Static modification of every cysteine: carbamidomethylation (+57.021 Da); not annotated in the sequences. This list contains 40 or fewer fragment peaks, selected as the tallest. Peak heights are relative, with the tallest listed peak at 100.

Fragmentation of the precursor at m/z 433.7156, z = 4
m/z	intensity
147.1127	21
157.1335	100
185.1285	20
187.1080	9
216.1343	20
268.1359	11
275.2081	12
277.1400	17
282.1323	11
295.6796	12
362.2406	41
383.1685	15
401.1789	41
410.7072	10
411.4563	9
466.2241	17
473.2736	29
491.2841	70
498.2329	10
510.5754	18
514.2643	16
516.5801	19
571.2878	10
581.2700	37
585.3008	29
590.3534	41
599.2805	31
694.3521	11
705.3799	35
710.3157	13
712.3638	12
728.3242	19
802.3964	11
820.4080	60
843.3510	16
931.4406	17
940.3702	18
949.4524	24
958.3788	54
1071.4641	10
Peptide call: ALERDPTEDDVESKK
Assignment confidence: 0.99
Mods: none
Chemical formula: C71H118N20O30
Share of listed intensity explained: 69%
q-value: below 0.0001
Protein match: Transcriptional repressor p66-alpha (GATAD2A, Q86YP4)
Species: Homo sapiens
Residues the ladder does not order: A1-L2, E3-D5, P6-T7
What each peak is:
147.1127	21	y1
157.1335	100	a2
185.1285	20	b2
187.1080	9	?
216.1343	20	SK internal
268.1359	11	?
275.2081	12	y2
277.1400	17	?
282.1323	11	?
295.6796	12	y5 2+
362.2406	41	y3
383.1685	15	ERD-H2O internal
401.1789	41	ERD internal
410.7072	10	y7 2+
411.4563	9	?
466.2241	17	y8-H2O 2+
473.2736	29	y4-H2O
491.2841	70	y4
498.2329	10	ERDP internal
510.5754	18	?
514.2643	16	LERD internal
516.5801	19	y13 3+
571.2878	10	?
581.2700	37	?
585.3008	29	b5
590.3534	41	y5
599.2805	31	?
694.3521	11	?
705.3799	35	y6
710.3157	13	?
712.3638	12	?
728.3242	19	?
802.3964	11	y7-H2O
820.4080	60	y7
843.3510	16	?
931.4406	17	y8-H2O
940.3702	18	?
949.4524	24	y8
958.3788	54	?
1071.4641	10	?

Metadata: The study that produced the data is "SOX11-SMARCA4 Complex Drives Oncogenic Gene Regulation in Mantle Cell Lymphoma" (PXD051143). This sample is of Homo sapiens origin. Sample details: strain: JVM2; material: nuclear protein extract; genotype: BioID2-SOX11 fusion; treatment: doxycycline 0.1 ug/mL and biotin 50 uM; time: 24 h; extract: streptavidin pull-down of biotinylated proteins. The digest was prepared with trypsin. Instrument used: Orbitrap Fusion Lumos. Fragmentation used: HCD.